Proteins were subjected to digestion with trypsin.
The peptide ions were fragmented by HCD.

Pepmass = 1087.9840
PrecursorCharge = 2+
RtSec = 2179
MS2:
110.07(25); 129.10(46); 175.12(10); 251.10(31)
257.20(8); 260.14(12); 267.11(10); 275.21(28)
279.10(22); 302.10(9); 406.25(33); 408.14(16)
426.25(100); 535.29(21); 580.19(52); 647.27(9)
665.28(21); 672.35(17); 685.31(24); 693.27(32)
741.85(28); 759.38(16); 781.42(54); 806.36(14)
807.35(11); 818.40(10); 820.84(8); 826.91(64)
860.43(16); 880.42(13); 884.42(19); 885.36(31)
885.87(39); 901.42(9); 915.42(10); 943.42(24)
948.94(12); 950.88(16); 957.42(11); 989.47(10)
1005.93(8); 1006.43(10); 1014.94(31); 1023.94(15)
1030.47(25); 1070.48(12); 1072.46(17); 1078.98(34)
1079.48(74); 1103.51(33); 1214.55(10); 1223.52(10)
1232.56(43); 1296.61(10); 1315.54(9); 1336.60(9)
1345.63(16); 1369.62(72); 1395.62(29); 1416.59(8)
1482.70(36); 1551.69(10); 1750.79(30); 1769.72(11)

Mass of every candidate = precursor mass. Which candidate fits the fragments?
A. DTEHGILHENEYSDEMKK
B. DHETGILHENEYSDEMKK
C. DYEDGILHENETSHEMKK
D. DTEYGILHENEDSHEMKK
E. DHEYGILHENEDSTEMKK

Chosen: C (DYEDGILHENETSHEMKK). Matches (b and y ions) = 11 for A, 10 for B, 31 for C, 13 for D and 9 for E.

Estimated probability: 99%
Marked peaks:
* 275.21 = y2+
* 406.25 = y3+
* 535.29 = y4+
* 672.35 = y5+
* 759.38 = y6+
* 860.43 = y7+
* 989.47 = y8+
* 1103.51 = y9+
* 1232.56 = y10+
* 1369.62 = y11+
* 685.31 = y11++
* 1482.70 = y12+
* 741.85 = y12++
* 826.91 = y14++
* 884.42 = y15++
* 948.94 = y16++
* 1030.47 = y17++
* 279.10 = b2+
* 408.14 = b3+
* 580.19 = b5+
* 693.27 = b6+
* 806.36 = b7+
* 943.42 = b8+
* 1072.46 = b9+
* 1315.54 = b11+
* 1416.59 = b12+
* 820.84 = b14++
* 1769.72 = b15+
* 885.36 = b15++
* 950.88 = b16++
* 1014.94 = b17++
* 129.10 = y1-H2O+
* 257.20 = y2-H2O+
* 1214.55 = y10-H2O+
* 818.40 = y14-NH3++
* 1005.93 = b17-H2O++
* 1006.43 = b17-NH3++
* 251.10 = a2+
* 665.28 = a6+
* 915.42 = a8+
* 1078.98 = precursor-H2O++
* 1079.48 = precursor-NH3++
* 260.14 = int(MK)
* 267.11 = int(HE)
* 302.10 = int(EDG)
* 110.07 = Imm-H
* 885.87 = b15++ 13C